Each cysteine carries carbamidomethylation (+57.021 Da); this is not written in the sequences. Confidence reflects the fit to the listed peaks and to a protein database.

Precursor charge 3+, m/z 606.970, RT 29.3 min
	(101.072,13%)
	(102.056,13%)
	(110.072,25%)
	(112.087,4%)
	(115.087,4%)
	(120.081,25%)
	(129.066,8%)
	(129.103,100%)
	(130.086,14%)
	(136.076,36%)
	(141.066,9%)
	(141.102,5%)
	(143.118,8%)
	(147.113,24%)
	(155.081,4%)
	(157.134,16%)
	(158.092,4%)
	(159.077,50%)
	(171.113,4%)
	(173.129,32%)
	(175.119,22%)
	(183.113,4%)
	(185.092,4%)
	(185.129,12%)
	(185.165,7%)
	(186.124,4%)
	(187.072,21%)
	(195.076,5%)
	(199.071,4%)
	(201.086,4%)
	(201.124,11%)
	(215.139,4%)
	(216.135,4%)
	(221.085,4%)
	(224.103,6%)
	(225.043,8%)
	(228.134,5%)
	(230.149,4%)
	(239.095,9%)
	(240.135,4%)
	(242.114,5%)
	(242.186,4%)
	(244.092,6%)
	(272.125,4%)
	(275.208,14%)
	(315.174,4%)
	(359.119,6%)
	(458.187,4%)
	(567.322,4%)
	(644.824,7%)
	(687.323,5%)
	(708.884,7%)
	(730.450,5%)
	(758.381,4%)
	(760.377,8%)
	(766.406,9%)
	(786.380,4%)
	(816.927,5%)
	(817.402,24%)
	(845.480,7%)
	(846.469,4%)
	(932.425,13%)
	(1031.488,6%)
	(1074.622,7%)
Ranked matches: {"DATN(deam)DQVTKDAAEAIKK": 0.85, "DATNDQ(deam)VTKDAAEAIKK": 0.05}
Same sequence; the site is what is uncertain.
Molecular formula: C75H127N21O31
Monoisotopic mass: 1817.9007 Da
Intensity explained: 42%
Bonds covered: 8 of 16
Source protein: Isocitrate dehydrogenase [NADP] cytoplasmic (IDH1, O75874)
Interpreted peaks (top candidate):
	(101.072,13%) "imm Q"
	(102.056,13%) "imm E"
	(110.072,25%) "unassigned"
	(112.087,4%) "unassigned"
	(115.087,4%) "unassigned"
	(120.081,25%) "unassigned"
	(129.066,8%) "unassigned"
	(129.103,100%) "y1-18"
	(130.086,14%) "y1-17"
	(136.076,36%) "unassigned"
	(141.066,9%) "unassigned"
	(141.102,5%) "unassigned"
	(143.118,8%) "unassigned"
	(147.113,24%) "y1"
	(155.081,4%) "unassigned"
	(157.134,16%) "unassigned"
	(158.092,4%) "unassigned"
	(159.077,50%) "a2"
	(171.113,4%) "unassigned"
	(173.129,32%) "unassigned"
	(175.119,22%) "unassigned"
	(183.113,4%) "unassigned"
	(185.092,4%) "unassigned"
	(185.129,12%) "unassigned"
	(185.165,7%) "unassigned"
	(186.124,4%) "unassigned"
	(187.072,21%) "b2"
	(195.076,5%) "unassigned"
	(199.071,4%) "unassigned"
	(201.086,4%) "unassigned"
	(201.124,11%) "unassigned"
	(215.139,4%) "unassigned"
	(216.135,4%) "unassigned"
	(221.085,4%) "unassigned"
	(224.103,6%) "unassigned"
	(225.043,8%) "unassigned"
	(228.134,5%) "unassigned"
	(230.149,4%) "unassigned"
	(239.095,9%) "unassigned"
	(240.135,4%) "unassigned"
	(242.114,5%) "unassigned"
	(242.186,4%) "unassigned"
	(244.092,6%) "unassigned"
	(272.125,4%) "internal AAE"
	(275.208,14%) "y2"
	(315.174,4%) "unassigned"
	(359.119,6%) "internal N(deam)DQ"
	(458.187,4%) "internal N(deam)DQV"
	(567.322,4%) "unassigned"
	(644.824,7%) "unassigned"
	(687.323,5%) "unassigned"
	(708.884,7%) "y13^2"
	(730.450,5%) "y7"
	(758.381,4%) "unassigned"
	(760.377,8%) "unassigned"
	(766.406,9%) "y14^2"
	(786.380,4%) "unassigned"
	(816.927,5%) "y15^2"
	(817.402,24%) "unassigned"
	(845.480,7%) "y8"
	(846.469,4%) "unassigned"
	(932.425,13%) "unassigned"
	(1031.488,6%) "unassigned"
	(1074.622,7%) "y10"

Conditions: This one is from Homo sapiens. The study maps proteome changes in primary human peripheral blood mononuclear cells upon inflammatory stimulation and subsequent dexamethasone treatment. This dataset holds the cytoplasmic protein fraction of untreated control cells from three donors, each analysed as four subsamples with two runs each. Sample details: material: peripheral blood mononuclear cells; treatment: untreated control; extract: cytoplasmic proteins; method: LC-MS/MS, Q Exactive. The peptides result from digestion with trypsin. Fragmentation method: HCD.